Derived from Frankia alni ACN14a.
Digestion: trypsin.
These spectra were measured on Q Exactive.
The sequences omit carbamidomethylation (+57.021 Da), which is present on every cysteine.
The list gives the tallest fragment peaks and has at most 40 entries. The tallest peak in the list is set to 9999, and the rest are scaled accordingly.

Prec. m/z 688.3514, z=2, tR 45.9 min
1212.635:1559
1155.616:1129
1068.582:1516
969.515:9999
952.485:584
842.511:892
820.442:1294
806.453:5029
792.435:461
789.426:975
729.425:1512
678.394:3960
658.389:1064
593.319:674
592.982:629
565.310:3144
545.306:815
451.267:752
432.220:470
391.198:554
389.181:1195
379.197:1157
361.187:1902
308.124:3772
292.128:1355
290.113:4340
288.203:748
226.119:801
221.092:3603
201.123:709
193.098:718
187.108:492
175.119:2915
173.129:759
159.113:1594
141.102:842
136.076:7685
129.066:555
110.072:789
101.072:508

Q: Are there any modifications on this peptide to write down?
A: None to report.

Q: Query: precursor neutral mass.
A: The neutral mass is 1374.688 Da, from (m/z − 1.00728) × 2.

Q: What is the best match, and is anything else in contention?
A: YGSVYQINYLR [almost certain, 99%]

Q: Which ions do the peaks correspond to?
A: 101.07 Q immonium, 136.08 Y immonium, 159.11 int(SV-CO), 175.12 y1, 187.11 int(SV), 193.10 a2, 221.09 b2, 288.20 y2, 290.11 b3-H2O, 292.13 int(YQ), 308.12 b3, 389.18 b4-H2O, 391.20 int(VYQ), 451.27 y3, 565.31 y4, 678.39 y5, 789.43 y6-NH3, 806.45 y6, 952.49 y7-NH3, 969.52 y7, 1068.58 y8, 1155.62 y9, 1212.64 y10
Apparently also in the isolation window: GAEEM[Oxidation]LALLQER, charge 2, m/z 688.35; its peaks: 129.07 b2, 432.22 y3, 545.31 y4, 658.39 y5, 729.43 y6, 842.51 y7